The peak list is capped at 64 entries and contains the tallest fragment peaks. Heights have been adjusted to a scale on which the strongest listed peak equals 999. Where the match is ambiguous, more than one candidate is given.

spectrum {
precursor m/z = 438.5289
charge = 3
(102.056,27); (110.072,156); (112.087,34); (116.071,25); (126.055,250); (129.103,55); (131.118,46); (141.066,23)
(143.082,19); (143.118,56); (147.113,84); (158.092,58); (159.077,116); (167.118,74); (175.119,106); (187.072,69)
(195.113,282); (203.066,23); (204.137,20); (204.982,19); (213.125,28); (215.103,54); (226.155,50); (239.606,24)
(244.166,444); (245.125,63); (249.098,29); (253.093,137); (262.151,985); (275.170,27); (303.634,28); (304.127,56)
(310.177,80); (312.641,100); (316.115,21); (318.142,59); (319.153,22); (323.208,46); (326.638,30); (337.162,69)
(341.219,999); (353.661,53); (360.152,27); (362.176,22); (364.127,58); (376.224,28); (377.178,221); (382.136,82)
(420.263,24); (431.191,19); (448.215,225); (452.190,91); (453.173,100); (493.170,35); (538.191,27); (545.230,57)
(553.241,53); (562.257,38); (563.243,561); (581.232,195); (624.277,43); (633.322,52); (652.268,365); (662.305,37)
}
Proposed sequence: AS(+79.97)RWK(+42.01)DADSR (99%)
Modifications: phosphorylation on S2 and acetylation on K5 | Theoretical neutral mass: 1312.5561 Da | Mass error: +6.6 ppm | Explained intensity: 33% | Cleavages seen: 5 of 9 | Order taken from the database: A1-K5
Ions assigned: 112.09 is immonium R-NH3 | 141.07 is b2-H3PO4+ | 143.12 is immonium K(ac) | 158.09 is y1-NH3+ | 175.12 is y1+ | 245.13 is y2-NH3+ | 262.15 is y2+ | 360.15 is y3-NH3+ | 377.18 is y3+ | 431.19 is y4-NH3+ | 448.22 is y4+ | 545.23 is y5-H2O+ | 563.24 is y5+

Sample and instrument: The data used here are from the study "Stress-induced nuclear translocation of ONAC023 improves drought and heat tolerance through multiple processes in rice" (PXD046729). The specimen is from Oryza sativa. Conditions of this sample: strain: Zhonghua 11 (japonica); material: seedlings; extract: anti-FLAG immunoprecipitation, in-gel trypsin digest. Instrument for these spectra: LTQ Orbitrap Velos.